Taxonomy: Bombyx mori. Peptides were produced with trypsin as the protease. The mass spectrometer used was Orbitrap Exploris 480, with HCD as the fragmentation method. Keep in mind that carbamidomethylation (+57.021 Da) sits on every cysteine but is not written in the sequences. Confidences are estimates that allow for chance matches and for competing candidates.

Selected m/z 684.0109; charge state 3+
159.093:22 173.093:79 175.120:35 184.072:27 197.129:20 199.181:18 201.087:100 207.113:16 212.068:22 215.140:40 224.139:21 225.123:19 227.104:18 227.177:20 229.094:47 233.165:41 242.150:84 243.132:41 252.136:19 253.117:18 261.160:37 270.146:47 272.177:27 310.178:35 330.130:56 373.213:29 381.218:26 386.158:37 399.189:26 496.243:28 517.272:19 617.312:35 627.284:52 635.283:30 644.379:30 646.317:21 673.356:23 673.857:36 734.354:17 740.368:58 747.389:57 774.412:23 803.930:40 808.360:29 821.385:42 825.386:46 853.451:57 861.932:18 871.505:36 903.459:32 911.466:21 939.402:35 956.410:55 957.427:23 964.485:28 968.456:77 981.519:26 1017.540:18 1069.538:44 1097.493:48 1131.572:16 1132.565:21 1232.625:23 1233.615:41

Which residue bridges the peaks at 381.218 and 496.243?
Difference 115.025, in line with aspartate (D) (residue mass 115.027).

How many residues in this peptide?
17 amino acid residues.

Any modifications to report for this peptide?
The answer is no.

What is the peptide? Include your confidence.
NNVERPDMIQLLMDAYK [99%]

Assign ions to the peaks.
{"212.068": "b(2)-NH3", "229.094": "b(2)", "310.178": "y(2)", "381.218": "y(3)", "496.243": "y(4)", "627.284": "y(5)", "740.368": "y(6)", "808.360": "b(7)-NH3", "825.386": "b(7)", "853.451": "y(7)", "861.932": "y(14)^2", "911.466": "y(15)^2", "939.402": "b(8)-NH3", "964.485": "y(8)-NH3", "981.519": "y(8)"}